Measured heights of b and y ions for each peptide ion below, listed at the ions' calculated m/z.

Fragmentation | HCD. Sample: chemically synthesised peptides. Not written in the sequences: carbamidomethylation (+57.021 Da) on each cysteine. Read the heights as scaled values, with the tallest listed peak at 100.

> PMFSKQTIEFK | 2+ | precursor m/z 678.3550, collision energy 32
147.113,57 "y1"
229.101,100 "b2"
294.181,83 "y2"
376.169,26 "b3"
423.224,17 "y3"
447.258,3 "y7^2"
463.201,10 "b4"
490.774,9 "y8^2"
531.768,3 "b9^2"
536.308,10 "y4"
564.308,28 "y9^2"
591.296,16 "b5"
605.302,2 "b10^2"
629.829,31 "y10^2"
637.356,24 "y5"
719.354,7 "b6"
765.414,22 "y6"
820.402,7 "b7"
893.509,17 "y7"
933.486,9 "b8"
980.541,43 "y8"
1062.529,16 "b9"
1127.609,64 "y9"
1209.597,5 "b10"
1258.650,17 "y10"

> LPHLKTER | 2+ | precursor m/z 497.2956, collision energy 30
175.119,6 "y1"
211.144,4 "b2"
348.203,6 "b3"
392.227,100 "y6^2"
405.209,4 "y3"
440.754,54 "y7^2"
461.287,2 "b4"
533.304,19 "y4"
646.388,20 "y5"
783.447,16 "y6"
880.500,3 "y7"

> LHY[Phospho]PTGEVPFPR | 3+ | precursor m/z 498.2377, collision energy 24
258.650,41 "y4^2"
272.172,6 "y2"
308.184,3 "y5^2"
419.240,5 "y3"
439.676,16 "b7^2"
489.210,8 "b8^2"
494.180,5 "b3"
516.293,100 "y4"
615.361,4 "y5"
692.280,3 "b5"
749.302,5 "b6"
878.344,56 "b7"
977.413,15 "b8"

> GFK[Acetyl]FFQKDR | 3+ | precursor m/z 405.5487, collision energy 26
175.119,14 "y1"
205.097,5 "b2"
209.624,1 "y3^2"
273.653,1 "y4^2"
290.146,6 "y2"
347.188,9 "y5^2"
375.203,7 "b3"
418.241,13 "y3"
420.722,26 "y6^2"
505.775,100 "y7^2"
522.271,2 "b4"
546.299,13 "y4"
579.309,3 "y8^2"
693.368,23 "y5"
840.436,8 "y6"

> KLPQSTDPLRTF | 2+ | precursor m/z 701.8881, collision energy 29
242.186,7 "b2"
267.134,1 "y2"
532.772,2 "y9^2"
568.825,2 "b10^2"
581.299,100 "y10^2"
619.349,1 "b11^2"
633.372,38 "y5"
637.841,9 "y11^2"
748.399,3 "y6"
770.404,11 "b7"
849.446,4 "y7"
936.479,14 "y8"
1064.537,3 "y9"
1161.590,21 "y10"
1274.674,2 "y11"

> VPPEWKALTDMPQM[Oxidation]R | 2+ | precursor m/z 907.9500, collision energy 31
175.119,9 "y1"
197.128,37 "b2"
294.181,3 "b3"
423.224,10 "b4"
547.266,14 "y4"
609.303,14 "b5"
678.306,44 "y5"
696.842,4 "y11^2"
737.398,6 "b6"
793.333,4 "y6"
808.435,8 "b7"
809.889,12 "y13^2"
858.416,100 "y14^2"
894.381,16 "y7"
921.519,9 "b8"
1007.465,12 "y8"
1078.502,27 "y9"
1137.594,6 "b10"
1206.597,10 "y10"
1268.634,3 "b11"
1392.676,6 "y11"
1521.719,2 "y12"
1618.772,17 "y13"

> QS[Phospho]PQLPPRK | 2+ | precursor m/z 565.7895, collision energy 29
147.113,7 "y1"
296.064,6 "b2"
393.117,3 "b3"
400.267,6 "y3"
418.261,21 "y7^2"
492.737,4 "b8^2"
497.319,100 "y4"
521.176,3 "b4"
610.404,12 "y5"
634.260,3 "b5"
738.462,5 "y6"
835.515,17 "y7"